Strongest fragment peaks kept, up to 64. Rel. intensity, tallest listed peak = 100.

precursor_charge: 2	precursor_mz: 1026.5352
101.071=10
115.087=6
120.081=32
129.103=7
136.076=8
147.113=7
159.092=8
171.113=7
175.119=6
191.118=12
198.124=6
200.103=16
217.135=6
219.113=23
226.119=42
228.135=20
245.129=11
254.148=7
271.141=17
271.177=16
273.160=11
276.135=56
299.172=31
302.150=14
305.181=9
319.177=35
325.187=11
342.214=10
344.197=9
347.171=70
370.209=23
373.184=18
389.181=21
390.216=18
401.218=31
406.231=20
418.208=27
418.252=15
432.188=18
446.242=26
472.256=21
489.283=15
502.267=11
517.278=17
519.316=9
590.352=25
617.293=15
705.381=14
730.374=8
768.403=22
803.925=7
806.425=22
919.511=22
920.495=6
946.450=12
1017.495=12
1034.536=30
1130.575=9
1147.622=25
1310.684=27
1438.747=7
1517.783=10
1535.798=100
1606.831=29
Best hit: FAGAVAPQYLDLTDALTGTK (confident, 99%)
Molecular formula: C93H146N22O30 | Calculated monoisotopic mass: 2051.0575 Da | Precursor error: -0.8 ppm | Bond coverage: 17 of 19 | Precursor neutral mass: 2051.056 Da | Order taken from the database: F1-A2, G18-T19
Marked peaks: y1+ = 147.113 | y3+ = 305.181 | y4+ = 406.231 | y5+ = 519.316 | y6+ = 590.352 | y7+ = 705.381 | y8+ = 806.425 | y9+ = 919.511 | y10+ = 1034.536 | y11+ = 1147.622 | y12+ = 1310.684 | y13+ = 1438.747 | y14+ = 1535.798 | y14++ = 768.403 | y15+ = 1606.831 | y15++ = 803.925 | b2+ = 219.113 | b3+ = 276.135 | b4+ = 347.171 | b5+ = 446.242 | b6+ = 517.278 | y1-H2O+ = 129.103 | y14-H2O+ = 1517.783 | a2+ = 191.118 | a4+ = 319.177 | a6+ = 489.283 | int AV = 171.113 | int PQ-CO = 198.124 | int AGA = 200.103 | int PQ = 226.119 | int GAV = 228.135 | int AGAV = 299.172 | int PQY = 389.181 | int PQYL = 502.267 | int PQYLD = 617.293 | int PQYLDL = 730.374 | immonium Q = 101.071 | immonium F = 120.081 | immonium Y = 136.076

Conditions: Proteins were digested with trypsin. For these measurements the instrument was Q Exactive.